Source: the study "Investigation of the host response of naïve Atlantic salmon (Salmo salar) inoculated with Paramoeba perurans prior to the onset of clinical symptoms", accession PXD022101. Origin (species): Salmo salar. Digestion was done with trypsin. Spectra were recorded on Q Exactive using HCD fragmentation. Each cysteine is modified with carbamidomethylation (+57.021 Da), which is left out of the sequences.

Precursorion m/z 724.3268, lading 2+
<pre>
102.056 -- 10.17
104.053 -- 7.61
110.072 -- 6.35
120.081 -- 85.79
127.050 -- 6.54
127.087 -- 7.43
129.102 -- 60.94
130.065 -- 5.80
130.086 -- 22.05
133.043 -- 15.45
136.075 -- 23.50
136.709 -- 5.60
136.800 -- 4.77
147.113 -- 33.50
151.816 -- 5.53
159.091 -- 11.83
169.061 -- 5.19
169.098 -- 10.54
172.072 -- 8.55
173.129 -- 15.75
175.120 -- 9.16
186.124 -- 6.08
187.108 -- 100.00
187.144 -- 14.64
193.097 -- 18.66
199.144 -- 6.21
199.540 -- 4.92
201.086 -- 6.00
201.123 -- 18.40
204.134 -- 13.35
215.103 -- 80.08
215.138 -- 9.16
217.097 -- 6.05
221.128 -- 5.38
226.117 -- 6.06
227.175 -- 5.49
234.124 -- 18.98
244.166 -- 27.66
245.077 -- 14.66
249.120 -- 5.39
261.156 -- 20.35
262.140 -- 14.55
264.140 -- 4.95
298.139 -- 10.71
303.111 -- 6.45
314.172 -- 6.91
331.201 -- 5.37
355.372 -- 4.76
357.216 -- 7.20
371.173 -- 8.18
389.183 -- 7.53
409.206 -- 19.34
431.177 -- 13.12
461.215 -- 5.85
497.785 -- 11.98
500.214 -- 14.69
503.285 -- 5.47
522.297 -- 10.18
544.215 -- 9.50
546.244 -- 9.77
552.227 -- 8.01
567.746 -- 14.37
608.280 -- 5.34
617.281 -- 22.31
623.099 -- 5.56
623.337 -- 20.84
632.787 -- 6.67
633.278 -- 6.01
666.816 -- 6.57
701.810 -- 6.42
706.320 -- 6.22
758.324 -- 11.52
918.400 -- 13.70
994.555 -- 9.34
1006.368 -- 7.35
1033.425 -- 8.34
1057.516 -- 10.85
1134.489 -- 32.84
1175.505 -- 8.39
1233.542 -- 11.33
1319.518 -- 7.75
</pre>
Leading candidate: DVVTDNFLCTGGK, carrying a sodium ion in place of a proton (+21.982 Da) at an undetermined site
How sure: 90%
Species: Salmo salar; Precursor neutral mass: 1446.639 Da
Assignments:
F immonium	120.081
y1-H2O	129.102
y1-NH3	130.086
C(cam) immonium	133.043
y1	147.113
int. VT-CO	173.129
y2-H2O	186.124
a2	187.108
int. VV	199.144
int. VT	201.123
y2	204.134
b2	215.103
y3	261.156
b3	314.172
b5	552.227
y10²⁺	567.746
y11-H2O²⁺	608.280
y11²⁺	617.281
y12²⁺	666.816
y10	1134.489